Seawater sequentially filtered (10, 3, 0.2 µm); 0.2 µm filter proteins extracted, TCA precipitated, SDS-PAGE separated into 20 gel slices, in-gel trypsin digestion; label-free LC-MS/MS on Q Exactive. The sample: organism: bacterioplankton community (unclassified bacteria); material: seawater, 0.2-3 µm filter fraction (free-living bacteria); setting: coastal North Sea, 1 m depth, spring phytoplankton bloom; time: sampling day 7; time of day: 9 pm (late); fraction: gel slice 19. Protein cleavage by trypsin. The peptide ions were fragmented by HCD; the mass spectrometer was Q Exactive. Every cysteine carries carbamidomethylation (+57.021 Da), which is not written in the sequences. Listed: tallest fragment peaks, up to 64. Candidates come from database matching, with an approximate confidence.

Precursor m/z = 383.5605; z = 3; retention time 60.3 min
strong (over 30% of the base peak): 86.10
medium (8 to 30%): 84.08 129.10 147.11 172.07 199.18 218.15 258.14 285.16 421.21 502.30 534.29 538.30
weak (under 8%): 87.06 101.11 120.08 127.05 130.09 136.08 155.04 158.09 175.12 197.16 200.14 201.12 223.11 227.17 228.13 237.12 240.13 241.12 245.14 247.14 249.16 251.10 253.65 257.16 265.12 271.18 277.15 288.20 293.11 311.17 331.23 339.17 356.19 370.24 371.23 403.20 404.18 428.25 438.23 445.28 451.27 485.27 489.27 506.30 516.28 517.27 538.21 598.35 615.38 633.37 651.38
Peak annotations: y1 +K 147.11, y2 +A 218.15, y3 +L 331.23, y4 +N 445.28, y5 +G 502.30, y6 +L 615.38, b2 +KE 258.14, b3 +Y 421.21, b4 +I 534.29, y1-H2O 129.10, y1-NH3 130.09, y2-H2O 200.14, y2-NH3 201.12, y4-NH3 428.25, y5-NH3 485.27, y6-NH3 598.35, b2-H2O 240.13, b2-NH3 241.12, b3-H2O 403.20, b3-NH3 404.18, b4-H2O 516.28, a1 101.11, a4 506.30, int(GN) 172.07, int(IL-CO) 199.18, int(IL) 227.17, int(NL) 228.13, int(YI-CO) 249.16, int(EY-CO) 265.12, int(YI) 277.15, int(LGN) 285.16, int(EY) 293.11, int(GNLA) 356.19, imm(K-NH3) 84.08, imm(L/I) 86.10, imm(N) 87.06, imm(Y) 136.08
First choice: KEYILGNLAK
Reliability: 99%
Mods: none | Chemical formula: C53H89N13O15 | Explained intensity: 79% | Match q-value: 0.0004 | Precursor neutral mass: 1147.660 Da | Residues whose order the peaks leave open: K1-E2